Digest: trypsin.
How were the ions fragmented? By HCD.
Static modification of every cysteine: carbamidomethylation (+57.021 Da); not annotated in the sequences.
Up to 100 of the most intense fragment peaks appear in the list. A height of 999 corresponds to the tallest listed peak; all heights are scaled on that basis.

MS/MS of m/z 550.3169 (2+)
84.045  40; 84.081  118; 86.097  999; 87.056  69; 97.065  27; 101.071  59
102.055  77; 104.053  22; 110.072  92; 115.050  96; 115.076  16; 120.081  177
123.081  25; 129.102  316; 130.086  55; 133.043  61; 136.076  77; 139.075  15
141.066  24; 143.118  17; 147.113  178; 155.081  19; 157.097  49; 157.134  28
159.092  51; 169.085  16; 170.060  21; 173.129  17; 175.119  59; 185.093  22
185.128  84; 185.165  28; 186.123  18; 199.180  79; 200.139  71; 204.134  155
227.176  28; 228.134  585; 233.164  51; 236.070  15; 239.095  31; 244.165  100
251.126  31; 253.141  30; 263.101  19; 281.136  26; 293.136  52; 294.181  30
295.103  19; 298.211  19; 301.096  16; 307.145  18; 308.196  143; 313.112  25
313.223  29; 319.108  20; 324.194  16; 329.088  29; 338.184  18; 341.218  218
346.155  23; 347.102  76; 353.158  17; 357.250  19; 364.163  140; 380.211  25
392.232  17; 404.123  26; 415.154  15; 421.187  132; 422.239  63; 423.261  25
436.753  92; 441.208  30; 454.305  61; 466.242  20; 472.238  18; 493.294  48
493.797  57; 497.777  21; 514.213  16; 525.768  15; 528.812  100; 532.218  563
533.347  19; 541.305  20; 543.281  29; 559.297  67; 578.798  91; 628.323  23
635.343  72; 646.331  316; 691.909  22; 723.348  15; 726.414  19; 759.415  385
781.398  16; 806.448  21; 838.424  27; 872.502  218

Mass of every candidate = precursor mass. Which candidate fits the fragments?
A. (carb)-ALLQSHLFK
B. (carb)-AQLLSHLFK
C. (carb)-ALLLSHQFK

The answer is C. Count the b and y ions that match: 11 for A, 5 for B and 15 for C.

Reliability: almost certain
Peak annotations: 147.113: y1 | 294.181: y2 | 422.239: y3 | 559.297: y4 | 646.331: y5 | 759.415: y6 | 380.211: y6++ | 872.502: y7 | 436.753: y7++ | 493.294: y8++ | 115.050: b1 | 228.134: b2 | 341.218: b3 | 454.305: b4 | 806.448: b7 | 129.102: y1-H2O | 130.086: y1-NH3 | 628.323: y5-H2O | 87.056: a1 | 200.139: a2 | 313.223: a3 | 199.180: LL-CO internal | 227.176: LL internal | 338.184: LSH internal | 353.158: SHQ internal | 466.242: LSHQ internal | 84.045: Imm-Q-NH3 | 84.081: Imm-K-NH3 | 86.097: Imm-L/I | 101.071: Imm-Q | 110.072: Imm-H | 120.081: Imm-F | 493.797: y8++ isotope